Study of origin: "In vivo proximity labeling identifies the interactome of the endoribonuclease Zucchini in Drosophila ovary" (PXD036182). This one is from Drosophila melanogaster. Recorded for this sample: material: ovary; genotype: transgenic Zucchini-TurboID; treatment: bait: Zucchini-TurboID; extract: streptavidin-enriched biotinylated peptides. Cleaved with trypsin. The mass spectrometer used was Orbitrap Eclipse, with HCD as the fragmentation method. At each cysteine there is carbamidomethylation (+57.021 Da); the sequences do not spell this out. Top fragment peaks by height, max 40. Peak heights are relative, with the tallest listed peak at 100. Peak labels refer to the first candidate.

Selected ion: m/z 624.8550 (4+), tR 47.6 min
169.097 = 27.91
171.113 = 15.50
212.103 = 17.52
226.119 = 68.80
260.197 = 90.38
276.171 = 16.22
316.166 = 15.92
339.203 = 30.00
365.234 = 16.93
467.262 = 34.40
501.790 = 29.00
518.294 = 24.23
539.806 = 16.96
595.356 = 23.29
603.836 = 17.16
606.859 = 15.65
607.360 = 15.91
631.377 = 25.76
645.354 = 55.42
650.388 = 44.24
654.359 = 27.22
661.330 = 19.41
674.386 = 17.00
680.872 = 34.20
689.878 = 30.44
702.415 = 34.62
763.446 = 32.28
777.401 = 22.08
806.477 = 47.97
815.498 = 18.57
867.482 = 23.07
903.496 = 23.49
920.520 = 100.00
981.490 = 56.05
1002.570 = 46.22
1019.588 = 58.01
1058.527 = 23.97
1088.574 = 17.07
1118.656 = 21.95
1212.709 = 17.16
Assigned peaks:
- 260.197: y2
- 650.388: y5
- 806.477: y7
- 920.520: y8
- 1019.588: y9
- 1118.656: y10
- 674.386: y13++
- 867.482: y17++
- 226.119: b2
- 339.203: b3
- 467.262: b4
- 595.356: b5
- 763.446: b7
- 539.806: b10++
- 603.836: b12++
- 654.359: b13++
- 689.878: b14++
- 903.496: y8-NH3
- 1002.570: y9-NH3
- 501.790: y9-NH3++
- 645.354: b13-H2O++
- 680.872: b14-H2O++
- 169.097: int(PA)
- 171.113: int(AV)
- 276.171: int(FK)
- 316.166: int(PAF)
Best match: PQLQKPAPAFAGTAVVNGVFKDIK, 0.99
Modified residues: none; Calculated mass: 2495.3900 Da; Precursor error: +0.3 ppm; Share of listed intensity explained: 74%; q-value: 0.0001; Precursor neutral mass: 2495.391 Da